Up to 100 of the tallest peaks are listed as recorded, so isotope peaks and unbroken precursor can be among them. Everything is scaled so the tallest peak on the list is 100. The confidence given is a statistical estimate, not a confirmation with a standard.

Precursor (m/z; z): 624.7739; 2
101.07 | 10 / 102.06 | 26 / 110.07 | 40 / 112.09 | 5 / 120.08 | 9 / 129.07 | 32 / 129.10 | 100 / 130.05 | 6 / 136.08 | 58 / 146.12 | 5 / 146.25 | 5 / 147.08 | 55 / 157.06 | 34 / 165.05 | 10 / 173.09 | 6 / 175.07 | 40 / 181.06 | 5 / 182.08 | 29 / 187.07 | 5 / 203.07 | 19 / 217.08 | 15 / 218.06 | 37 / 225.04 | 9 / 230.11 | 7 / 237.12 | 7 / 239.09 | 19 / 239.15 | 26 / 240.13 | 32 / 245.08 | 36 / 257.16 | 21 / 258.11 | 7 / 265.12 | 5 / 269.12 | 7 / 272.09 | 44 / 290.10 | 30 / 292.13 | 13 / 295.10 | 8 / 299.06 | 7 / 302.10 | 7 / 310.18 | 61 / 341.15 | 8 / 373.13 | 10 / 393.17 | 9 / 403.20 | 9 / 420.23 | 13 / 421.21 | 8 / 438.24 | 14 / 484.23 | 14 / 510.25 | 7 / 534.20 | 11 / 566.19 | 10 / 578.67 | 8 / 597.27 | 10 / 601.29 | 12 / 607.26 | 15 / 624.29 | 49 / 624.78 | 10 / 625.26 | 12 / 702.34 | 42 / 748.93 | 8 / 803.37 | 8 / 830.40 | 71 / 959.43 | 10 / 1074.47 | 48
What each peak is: y1 +Y (182.08) | y2 +K (310.18) | y3 +Q (438.24) | y4 +Y (601.29) | y5 +T (702.34) | y7 +GA (830.40) | y9 +DE (1074.47) | b2 +SS (175.07) | b3 +D (290.10) | y3-H2O (420.23) | y3-NH3 (421.21) | b2-H2O (157.06) | b3-H2O (272.09) | a2 (147.08) | int GA (129.07) | int EG (187.07) | int SD (203.07) | int DE-CO (217.08) | int GAT (230.11) | int TY-CO (237.12) | int DE (245.08) | int QK (257.16) | int TY (265.12) | int YQ (292.13) | int DEG (302.10) | imm Q (101.07) | imm E (102.06) | imm Y (136.08)
Potential peptides: {"SSDEGATYQKY": 0.99}
Modified residues: none
Chemical formula: C53H77N13O22
Calculated mass: 1247.5306 Da
Error: +2.1 ppm
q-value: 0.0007
Precursor neutral mass: 1247.533 Da

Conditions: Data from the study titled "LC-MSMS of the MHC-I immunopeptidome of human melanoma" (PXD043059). Derived from Homo sapiens. Was there a digestion step? No, the peptides were measured without protease treatment. Which instrument? orbitrap.